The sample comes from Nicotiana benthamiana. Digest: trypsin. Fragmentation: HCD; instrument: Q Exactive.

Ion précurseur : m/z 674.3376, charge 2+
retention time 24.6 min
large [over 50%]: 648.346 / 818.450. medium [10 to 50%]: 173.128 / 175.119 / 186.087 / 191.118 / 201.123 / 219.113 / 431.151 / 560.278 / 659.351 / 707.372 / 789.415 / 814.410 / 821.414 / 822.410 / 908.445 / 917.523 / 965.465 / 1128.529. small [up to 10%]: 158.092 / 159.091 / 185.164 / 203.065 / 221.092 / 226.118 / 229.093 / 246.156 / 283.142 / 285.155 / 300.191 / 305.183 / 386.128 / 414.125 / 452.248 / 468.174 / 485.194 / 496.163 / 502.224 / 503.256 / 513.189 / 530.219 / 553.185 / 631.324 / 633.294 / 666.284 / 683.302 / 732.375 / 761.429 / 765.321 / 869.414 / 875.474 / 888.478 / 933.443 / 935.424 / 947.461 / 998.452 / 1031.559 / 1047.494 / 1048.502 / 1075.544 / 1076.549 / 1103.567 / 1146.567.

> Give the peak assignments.
y1-NH3: 158.092
y1: 175.119
b2: 203.065
b4-NH3: 414.125
b4: 431.151
a5: 502.224
b5-NH3: 513.189
b5: 530.219
y5-NH3: 631.324
y5: 648.346
b7-NH3: 683.302
y6: 761.429
y7: 818.450
y8: 917.523
y9: 1031.559

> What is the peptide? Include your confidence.
SDNNVGLPQTFR
Match confidence: 99%